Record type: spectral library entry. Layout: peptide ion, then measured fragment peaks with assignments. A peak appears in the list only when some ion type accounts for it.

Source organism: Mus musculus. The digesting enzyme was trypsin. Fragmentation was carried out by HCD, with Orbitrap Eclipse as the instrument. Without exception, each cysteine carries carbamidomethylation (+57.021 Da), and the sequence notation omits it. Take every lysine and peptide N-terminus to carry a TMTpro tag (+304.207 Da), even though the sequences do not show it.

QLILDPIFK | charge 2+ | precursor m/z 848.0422
808.526, 100 (y4)
433.273, 89 (b1)
546.357, 78 (b2)
887.553, 71 (b5)
659.442, 54 (b3)
598.389, 44 (y2)
451.320, 34 (y1)
581.362, 24 (y2-NH3)
305.215, 22 (intact tag)
772.526, 22 (b4)
183.149, 21 (PI-CO internal)
694.447, 21 (y3-NH3)
405.278, 17 (a1)
518.362, 17 (a2)
211.144, 14 (PI internal)
923.553, 13 (y5)
631.447, 13 (a3)
1036.637, 7 (y6)
711.474, 6 (y3)
1097.690, 5 (b7)
Probability: 99%

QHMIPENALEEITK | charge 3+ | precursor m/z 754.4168
814.456, 100 (b4)
552.368, 92 (y2)
701.372, 71 (b3)
570.332, 64 (b2)
451.320, 63 (y1)
341.145, 47 (PEN internal)
412.183, 42 (PENA internal)
433.273, 42 (b1)
285.670, 38 (b2 2+)
351.190, 32 (b3 2+)
665.451, 29 (y3)
794.494, 26 (y4)
923.536, 21 (y5)
407.732, 20 (b4 2+)
227.103, 20 (PE internal)
613.319, 19 (b8 2+)
673.377, 15 (a3)
786.461, 12 (a4)
542.337, 12 (a2)
110.071, 11 (Imm-H)
305.214, 11 (intact tag)
199.108, 10 (PE-CO internal)
525.267, 9 (PENAL internal)
1036.622, 9 (y6)
577.800, 8 (b7 2+)
520.780, 8 (b6 2+)
243.134, 8 (LE internal)
Probability: 90%